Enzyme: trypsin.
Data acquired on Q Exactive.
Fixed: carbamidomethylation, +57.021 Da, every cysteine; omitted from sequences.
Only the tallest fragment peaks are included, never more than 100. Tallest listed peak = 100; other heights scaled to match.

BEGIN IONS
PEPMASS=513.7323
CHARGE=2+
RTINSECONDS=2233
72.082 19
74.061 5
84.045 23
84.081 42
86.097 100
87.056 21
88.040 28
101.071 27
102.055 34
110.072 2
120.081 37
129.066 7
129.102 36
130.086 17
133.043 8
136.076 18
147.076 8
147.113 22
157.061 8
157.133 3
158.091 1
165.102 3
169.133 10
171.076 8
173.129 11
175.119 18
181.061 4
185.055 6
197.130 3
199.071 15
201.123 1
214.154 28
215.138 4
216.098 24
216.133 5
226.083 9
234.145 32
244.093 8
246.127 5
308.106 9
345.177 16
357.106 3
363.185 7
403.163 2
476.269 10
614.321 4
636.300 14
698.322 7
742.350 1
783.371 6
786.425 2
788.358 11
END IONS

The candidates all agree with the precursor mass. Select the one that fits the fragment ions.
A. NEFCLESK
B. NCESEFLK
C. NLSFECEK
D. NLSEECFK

Choice A, NEFCLESK.

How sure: 0.99
Assigned peaks:
imm(L/I): 86.097
imm(K-NH3): 84.081
imm(F): 120.081
y1-H2O: 129.102
imm(E): 102.055
y2: 234.145
a2: 216.098
imm(E-H2O): 84.045
y1: 147.113
a1: 87.056
y1-NH3: 130.086
y3-H2O: 345.177
y5: 636.300
y4: 476.269
b2-H2O: 226.083
internal-FC: 308.106
b2: 244.093
imm(C(cam)): 133.043
y3: 363.185
y6: 783.371
y2-H2O: 216.133
internal-CLE: 403.163